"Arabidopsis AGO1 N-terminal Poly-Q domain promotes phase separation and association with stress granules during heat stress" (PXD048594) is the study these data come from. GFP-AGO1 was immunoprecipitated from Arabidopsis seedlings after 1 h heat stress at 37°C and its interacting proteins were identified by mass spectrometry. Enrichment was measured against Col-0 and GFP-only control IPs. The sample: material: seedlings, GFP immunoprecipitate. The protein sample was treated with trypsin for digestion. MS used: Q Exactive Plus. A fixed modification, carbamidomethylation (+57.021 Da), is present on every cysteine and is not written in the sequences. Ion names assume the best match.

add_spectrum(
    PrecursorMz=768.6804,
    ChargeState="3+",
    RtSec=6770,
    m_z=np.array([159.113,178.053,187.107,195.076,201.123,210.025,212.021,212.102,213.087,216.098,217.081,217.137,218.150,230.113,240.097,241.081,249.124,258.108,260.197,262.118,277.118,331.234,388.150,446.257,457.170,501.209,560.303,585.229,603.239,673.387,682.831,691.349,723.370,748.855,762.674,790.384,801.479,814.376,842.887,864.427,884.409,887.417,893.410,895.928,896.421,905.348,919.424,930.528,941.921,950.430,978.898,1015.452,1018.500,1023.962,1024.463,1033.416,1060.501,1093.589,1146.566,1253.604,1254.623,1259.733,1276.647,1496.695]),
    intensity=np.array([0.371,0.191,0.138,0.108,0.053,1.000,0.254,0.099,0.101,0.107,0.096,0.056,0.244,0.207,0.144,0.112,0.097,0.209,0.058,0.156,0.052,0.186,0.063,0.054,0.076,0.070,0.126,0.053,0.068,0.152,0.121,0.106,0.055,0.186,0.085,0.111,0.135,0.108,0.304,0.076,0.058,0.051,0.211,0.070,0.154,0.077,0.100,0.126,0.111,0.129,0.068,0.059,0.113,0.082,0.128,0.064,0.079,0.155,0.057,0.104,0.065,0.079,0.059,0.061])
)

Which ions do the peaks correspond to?
- y2, 218.150
- y3, 331.234
- y4, 446.257
- y5, 560.303
- y6, 673.387
- y7, 801.479
- y8, 930.528
- y9, 1093.589
- y11^2+, 691.349
- y12, 1496.695
- y12^2+, 748.855
- y13^2+, 814.376
- y14^2+, 842.887
- y15^2+, 893.410
- y16^2+, 950.430
- y17^2+, 1023.962
- b2, 258.108
- y2-17, 201.123
- y11-17^2+, 682.831
- y15-18^2+, 884.409
- y16-17^2+, 941.921
- y17-17^2+, 1015.452
- b2-18, 240.097
- b2-17, 241.081
- b3-17, 388.150
- b4-18, 501.209
- b5-17, 603.239
- b8-18, 905.348
- b16-17^2+, 978.898
- a2, 230.113
- parent-18^3+, 762.674
- internal NT, 216.098
- internal EF-28, 249.124
- internal FN, 262.118
- internal EF, 277.118
- y17^2+ 13C, 1024.463

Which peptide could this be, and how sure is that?
QEFNTGMDQCYEKLNDLAK [0.99]